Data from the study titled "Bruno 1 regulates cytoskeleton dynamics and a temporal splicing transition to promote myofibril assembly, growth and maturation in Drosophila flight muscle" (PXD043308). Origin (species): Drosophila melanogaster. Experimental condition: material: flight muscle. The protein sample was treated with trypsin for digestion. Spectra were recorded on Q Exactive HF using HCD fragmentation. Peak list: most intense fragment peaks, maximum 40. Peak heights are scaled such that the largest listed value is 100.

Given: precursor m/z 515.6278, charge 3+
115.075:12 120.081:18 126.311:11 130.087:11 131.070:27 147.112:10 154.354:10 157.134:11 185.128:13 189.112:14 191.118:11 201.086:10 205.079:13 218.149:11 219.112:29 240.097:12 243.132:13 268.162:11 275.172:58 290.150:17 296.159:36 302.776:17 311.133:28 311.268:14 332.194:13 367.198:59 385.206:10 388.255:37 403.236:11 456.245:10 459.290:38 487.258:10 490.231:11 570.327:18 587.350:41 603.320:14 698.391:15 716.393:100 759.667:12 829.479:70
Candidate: EALAFAILEQALGAK
Assignment confidence: 0.99
Runners-up: none in contention
Modifications: none; Monoisotopic mass: 1543.8610 Da; Mass error: +0.4 ppm; Share of listed intensity explained: 76%; Bonds covered: 11 of 14; Protein's organism: Drosophila melanogaster; Residues the ladder does not order: E1-A2, L3-A4, F5-A6
Peak assignments: 716.393 (b7); 829.479 (b8); 367.198 (b4-H2O); 275.172 (y3); 587.350 (y6); 459.290 (y5); 388.255 (y4); 296.159 (b3-H2O); 219.112 (internal AF); 120.081 (imm F); 570.327 (y6-NH3); 290.150 (internal AFA); 698.391 (b7-H2O); 603.320 (b6); 332.194 (internal LAF); 243.132 (internal LE); 185.128 (internal AL); 191.118 (internal AF-CO); 130.087 (y1-NH3); 157.134 (internal AL-CO); 403.236 (internal ALAF); 218.149 (y2); 147.112 (y1); 201.086 (b2); 385.206 (b4)